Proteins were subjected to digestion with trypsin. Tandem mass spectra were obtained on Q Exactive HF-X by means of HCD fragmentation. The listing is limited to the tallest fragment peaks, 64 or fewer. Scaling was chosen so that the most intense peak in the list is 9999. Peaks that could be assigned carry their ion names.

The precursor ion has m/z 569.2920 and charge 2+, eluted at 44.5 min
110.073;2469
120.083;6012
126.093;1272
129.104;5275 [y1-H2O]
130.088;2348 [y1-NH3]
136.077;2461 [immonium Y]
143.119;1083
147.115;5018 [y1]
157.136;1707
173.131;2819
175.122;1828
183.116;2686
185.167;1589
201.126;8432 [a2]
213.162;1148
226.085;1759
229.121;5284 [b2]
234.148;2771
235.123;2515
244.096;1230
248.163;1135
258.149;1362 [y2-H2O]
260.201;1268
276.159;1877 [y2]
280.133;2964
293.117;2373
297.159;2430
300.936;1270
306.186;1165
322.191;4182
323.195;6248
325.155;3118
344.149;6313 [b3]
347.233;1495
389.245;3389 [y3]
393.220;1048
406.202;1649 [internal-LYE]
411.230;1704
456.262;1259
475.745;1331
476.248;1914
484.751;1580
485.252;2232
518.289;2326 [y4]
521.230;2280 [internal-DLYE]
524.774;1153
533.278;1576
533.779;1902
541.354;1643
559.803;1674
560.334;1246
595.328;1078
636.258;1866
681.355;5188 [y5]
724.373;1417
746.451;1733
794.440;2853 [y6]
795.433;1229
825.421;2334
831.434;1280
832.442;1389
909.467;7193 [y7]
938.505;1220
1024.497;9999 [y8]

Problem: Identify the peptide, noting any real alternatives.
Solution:
#1 IDDLYEIEK (fairly high, 90%)

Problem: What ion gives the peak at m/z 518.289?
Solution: The ion observed at m/z 518.289 is y4. It represents the last 4 residues (EIEK), charge 1+.